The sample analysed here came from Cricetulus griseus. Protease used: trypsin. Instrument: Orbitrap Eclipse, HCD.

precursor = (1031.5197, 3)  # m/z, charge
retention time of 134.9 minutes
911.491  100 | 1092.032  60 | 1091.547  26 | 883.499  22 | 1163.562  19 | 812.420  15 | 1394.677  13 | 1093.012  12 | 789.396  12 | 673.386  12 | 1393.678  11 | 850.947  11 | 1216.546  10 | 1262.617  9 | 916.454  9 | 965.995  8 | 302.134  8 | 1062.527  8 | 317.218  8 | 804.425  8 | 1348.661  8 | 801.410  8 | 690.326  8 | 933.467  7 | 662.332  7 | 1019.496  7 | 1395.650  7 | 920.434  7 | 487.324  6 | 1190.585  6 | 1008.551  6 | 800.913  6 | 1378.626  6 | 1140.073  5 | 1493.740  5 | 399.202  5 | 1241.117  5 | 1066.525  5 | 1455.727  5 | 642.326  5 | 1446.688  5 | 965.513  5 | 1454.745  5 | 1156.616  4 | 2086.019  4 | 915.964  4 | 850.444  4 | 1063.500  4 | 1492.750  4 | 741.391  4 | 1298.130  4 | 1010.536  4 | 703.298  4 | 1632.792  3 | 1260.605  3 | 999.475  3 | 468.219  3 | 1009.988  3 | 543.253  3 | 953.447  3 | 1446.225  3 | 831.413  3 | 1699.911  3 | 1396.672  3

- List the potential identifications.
  GLRGEEVAVPPGFSGFVMVTEEMGEGLIGK
Confidence: confident, 99%

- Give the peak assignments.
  [(317.218, "y3"), (399.202, "int PPGF"), (487.324, "y5"), (543.253, "int PPGFSG"), (642.326, "b6"), (673.386, "y7"), (741.391, "b7"), (800.913, "b16++"), (801.410, "b16++ M+1"), (804.425, "y8"), (812.420, "b8"), (850.444, "b17++"), (883.499, "a9"), (911.491, "b9"), (915.964, "b18++"), (916.454, "y9-NH3"), (933.467, "y9"), (965.513, "b19++"), (1008.551, "b10"), (1062.527, "y10"), (1091.547, "y21++"), (1163.562, "y11"), (1262.617, "y12"), (1393.678, "y13"), (1394.677, "y13 M+1"), (1492.750, "y14"), (1699.911, "b17")]

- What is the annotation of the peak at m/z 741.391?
  mz=741.391; ion=b7; description=the first 7 residues (GLRGEEV), charge 1+

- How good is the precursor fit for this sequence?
  Taking 1031.5192 as the calculated m/z, the error equals +0.5 ppm.